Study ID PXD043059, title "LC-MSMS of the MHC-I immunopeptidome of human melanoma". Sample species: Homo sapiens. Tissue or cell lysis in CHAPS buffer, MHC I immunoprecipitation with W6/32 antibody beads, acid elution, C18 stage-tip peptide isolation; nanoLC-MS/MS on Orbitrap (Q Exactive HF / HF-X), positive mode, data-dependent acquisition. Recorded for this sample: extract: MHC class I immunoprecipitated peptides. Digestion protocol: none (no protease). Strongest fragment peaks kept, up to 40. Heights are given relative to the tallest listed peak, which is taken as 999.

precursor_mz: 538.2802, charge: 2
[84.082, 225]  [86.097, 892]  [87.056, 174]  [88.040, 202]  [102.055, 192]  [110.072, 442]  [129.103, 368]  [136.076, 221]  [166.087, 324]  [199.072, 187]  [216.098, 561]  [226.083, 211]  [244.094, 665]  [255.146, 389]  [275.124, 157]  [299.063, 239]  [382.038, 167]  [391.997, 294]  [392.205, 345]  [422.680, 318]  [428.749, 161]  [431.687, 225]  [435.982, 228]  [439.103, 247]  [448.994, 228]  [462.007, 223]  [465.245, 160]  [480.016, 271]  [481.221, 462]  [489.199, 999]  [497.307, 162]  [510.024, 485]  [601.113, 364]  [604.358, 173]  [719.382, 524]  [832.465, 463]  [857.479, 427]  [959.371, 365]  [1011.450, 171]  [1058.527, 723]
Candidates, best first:
- NEIDIVHHV, probability 99%
Chemical formula: C47H74N14O15
Monoisotopic mass: 1074.5458 Da
Precursor error: +0.0 ppm
Matched intensity: 40%
Bonds covered: 5 of 8
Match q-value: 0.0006
Protein: Dedicator of cytokinesis protein 10 (DOCK10, Q96BY6)
Residues: 1468-1476
Neutral mass: 1074.546 Da
Order not shown by the fragments: N1-E2, I5-V6, H8-V9
Matched peaks: 86.097 [imm. L/I], 87.056 [a1], 88.040 [imm. D], 102.055 [imm. E], 110.072 [imm. H], 216.098 [a2], 226.083 [b2-H2O], 244.094 [b2], 255.146 [y2], 392.205 [y3], 465.245 [internal-DIVH], 604.358 [y5], 719.382 [y6], 832.465 [y7]